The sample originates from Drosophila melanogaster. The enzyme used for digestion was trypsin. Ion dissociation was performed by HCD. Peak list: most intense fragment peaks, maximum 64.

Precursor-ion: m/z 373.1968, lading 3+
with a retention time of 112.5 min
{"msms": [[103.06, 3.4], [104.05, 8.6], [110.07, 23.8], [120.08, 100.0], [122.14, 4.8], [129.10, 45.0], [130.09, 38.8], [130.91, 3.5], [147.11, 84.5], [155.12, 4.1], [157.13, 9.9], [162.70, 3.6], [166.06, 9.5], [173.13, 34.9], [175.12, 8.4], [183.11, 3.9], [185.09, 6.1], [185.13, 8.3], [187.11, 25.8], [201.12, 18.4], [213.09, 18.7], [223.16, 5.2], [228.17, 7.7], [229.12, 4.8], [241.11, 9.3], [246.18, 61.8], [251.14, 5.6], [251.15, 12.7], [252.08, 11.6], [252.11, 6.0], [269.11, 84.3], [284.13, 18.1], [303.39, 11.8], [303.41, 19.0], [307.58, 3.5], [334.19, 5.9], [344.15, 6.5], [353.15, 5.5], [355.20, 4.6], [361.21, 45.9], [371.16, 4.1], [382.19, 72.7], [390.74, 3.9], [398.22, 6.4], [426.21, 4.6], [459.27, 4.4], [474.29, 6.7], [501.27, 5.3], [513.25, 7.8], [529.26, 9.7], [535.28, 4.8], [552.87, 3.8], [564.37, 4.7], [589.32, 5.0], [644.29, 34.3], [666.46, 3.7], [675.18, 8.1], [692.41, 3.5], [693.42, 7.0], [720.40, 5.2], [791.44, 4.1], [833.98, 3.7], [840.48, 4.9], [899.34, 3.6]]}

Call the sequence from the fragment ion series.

The 3+ precursor at m/z 373.1968 corresponds to a neutral mass of 1116.569 Da.

y series, C-terminal end first, starting from the mass of water plus a proton (19.018):
y1 147.11: +128.09 = K
y2 246.18: +99.07 = V
y3 361.21: +115.03 = D
y4 474.29: +113.08 = L/I
y5 589.32: +115.03 = D
From the last y ion to the whole peptide (MH+): 528.26 = a gap (residues unknown)

b series | from N-terminus | start H+ (1.007):
b2 269.11: +268.10 = a gap that could be H + M
b3 382.19: +113.08 = L/I
b4 529.26: +147.07 = F
b5 644.29: +115.03 = D

These steps get as far as (268.10 Da)LFDLDVK, leaving the gaps open. L = Leu or Ile.

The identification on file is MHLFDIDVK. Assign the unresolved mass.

268.10 = MH (calculated 268.099)
Calculated mass 1116.564 Da; observed 1116.569 Da.

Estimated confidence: almost certain
Matched peaks: 147.11 (y1), 246.18 (y2), 361.21 (y3), 474.29 (y4), 589.32 (y5), 269.11 (b2), 382.19 (b3), 529.26 (b4), 644.29 (b5), 129.10 (y1-H2O), 130.09 (y1-NH3), 228.17 (y2-H2O), 241.11 (a2), 501.27 (a4), 201.12 (internal DI-CO), 223.16 (internal HL-CO), 229.12 (internal DI), 251.15 (internal HL), 344.15 (internal DID), 398.22 (internal HLF), 513.25 (internal HLFD), 104.05 (imm M), 110.07 (imm H), 120.08 (imm F)